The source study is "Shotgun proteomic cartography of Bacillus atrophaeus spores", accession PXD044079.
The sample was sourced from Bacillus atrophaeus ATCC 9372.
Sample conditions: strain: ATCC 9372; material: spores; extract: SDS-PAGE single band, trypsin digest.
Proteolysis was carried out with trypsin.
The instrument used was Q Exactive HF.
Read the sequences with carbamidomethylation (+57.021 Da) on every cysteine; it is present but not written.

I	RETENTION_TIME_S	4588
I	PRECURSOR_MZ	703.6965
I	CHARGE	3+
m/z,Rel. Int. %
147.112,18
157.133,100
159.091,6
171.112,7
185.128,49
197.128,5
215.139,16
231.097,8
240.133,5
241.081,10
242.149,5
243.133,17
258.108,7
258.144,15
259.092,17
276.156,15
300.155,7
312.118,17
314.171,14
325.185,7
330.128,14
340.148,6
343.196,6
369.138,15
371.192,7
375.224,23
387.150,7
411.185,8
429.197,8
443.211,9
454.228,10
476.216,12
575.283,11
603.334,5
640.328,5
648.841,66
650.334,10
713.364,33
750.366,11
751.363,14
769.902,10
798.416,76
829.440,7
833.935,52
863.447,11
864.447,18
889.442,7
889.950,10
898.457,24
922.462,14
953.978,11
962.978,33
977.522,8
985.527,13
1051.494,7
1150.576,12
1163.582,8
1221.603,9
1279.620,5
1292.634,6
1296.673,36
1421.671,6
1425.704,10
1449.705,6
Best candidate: AIEEAGIEPVDRPEIDVEK
Reliability: very strong
Formula: C91H149N23O34 | Precursor error: +1.9 ppm | Matched intensity: 74% | Backbone bonds with an ion: 12 of 18 | Source protein: Trigger factor (tig, A0ABM5LZT8) | Protein positions: 79-97 | Species: Bacillus atrophaeus | Stretches of unproven order: A1-I2, P9-D11, R12-E14, I15-D16
Identified fragments: 157.133 [a2] | 798.416 [y14++] | 648.841 [y11++] | 833.935 [y15++] | 185.128 [b2] | 1296.673 [y11] | 962.978 [y17++] | 713.364 [y12++] | 898.457 [y16++] | 375.224 [y3] | 147.112 [y1] | 259.092 [int(EE)] | 243.133 [int(IE)] | 312.118 [int(EEA-H2O)] | 215.139 [int(IE-CO)] | 276.156 [y2] | 258.144 [y2-H2O] | 314.171 [b3] | 330.128 [int(EEA)] | 985.527 [y8] | 953.978 [y17-H2O++] | 769.902 [y13++] | 889.950 [y16-NH3++] | 241.081 [int(EE-H2O)] | 443.211 [b4] | 231.097 [int(EE-CO)] | 300.155 [int(GIE)] | 258.108 [int(EAG)] | 371.192 [int(EAGI)] | 171.112 [int(GI)] | 387.150 [int(EEAG)] | 197.128 [int(PV)] | 640.328 [y11-NH3++] | 603.334 [y5] | 242.149 [int(AGI)]